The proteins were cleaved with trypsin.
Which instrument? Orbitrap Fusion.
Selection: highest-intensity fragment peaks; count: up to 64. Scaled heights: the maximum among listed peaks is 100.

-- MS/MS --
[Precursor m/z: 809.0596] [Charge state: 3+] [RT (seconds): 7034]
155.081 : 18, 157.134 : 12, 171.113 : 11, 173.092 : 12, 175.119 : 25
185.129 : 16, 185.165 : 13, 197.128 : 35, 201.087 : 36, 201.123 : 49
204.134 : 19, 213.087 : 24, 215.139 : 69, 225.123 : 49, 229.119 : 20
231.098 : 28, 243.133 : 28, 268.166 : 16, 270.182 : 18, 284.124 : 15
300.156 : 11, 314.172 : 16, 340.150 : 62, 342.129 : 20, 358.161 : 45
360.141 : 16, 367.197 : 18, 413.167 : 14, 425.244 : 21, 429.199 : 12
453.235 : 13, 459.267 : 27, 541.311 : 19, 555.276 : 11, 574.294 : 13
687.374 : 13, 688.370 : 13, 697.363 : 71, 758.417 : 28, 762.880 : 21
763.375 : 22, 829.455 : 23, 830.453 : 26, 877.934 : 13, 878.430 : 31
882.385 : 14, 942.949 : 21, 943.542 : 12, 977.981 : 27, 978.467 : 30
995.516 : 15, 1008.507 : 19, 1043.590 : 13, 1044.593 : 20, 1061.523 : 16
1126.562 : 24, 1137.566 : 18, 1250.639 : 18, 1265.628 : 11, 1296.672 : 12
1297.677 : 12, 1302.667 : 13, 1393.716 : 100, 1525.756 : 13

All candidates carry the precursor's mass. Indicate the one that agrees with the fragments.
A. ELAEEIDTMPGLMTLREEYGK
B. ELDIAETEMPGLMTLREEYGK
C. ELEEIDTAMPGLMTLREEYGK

Candidate B, ELDIAETEMPGLMTLREEYGK.

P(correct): 99%
Fragment annotation:
204.134 → y_2
367.197 → y_3
995.516 → y_8
1126.562 → y_9
1296.672 → y_11
1393.716 → y_12
697.363 → y_12^2
762.880 → y_13^2
877.934 → y_15^2
977.981 → y_17^2
243.133 → b_2
358.161 → b_3
763.375 → y_6-18
555.276 → y_9-17^2
225.123 → b_2-18
340.150 → b_3-18
453.235 → b_4-18
215.139 → a_2
155.081 → PG internal
157.134 → IA-28 internal
171.113 → GL internal
185.129 → IA internal
201.123 → LD-28 internal
213.087 → ET-18 internal
229.119 → LD internal
231.098 → ET internal
268.166 → PGL internal
300.156 → DIA internal
342.129 → ETE-18 internal
360.141 → ETE internal
429.199 → DIAE internal
1297.677 → y_11 iso1
Apparently also in the isolation window: EAIEETLAALDGGGLR, charge 2, m/z 807.92; its peaks: y_1 175.119, b_2 201.087, b_3 314.172, y_5 459.267, y_6 574.294, y_7 687.374, y_8 758.417, y_9 829.455, y_11 1043.590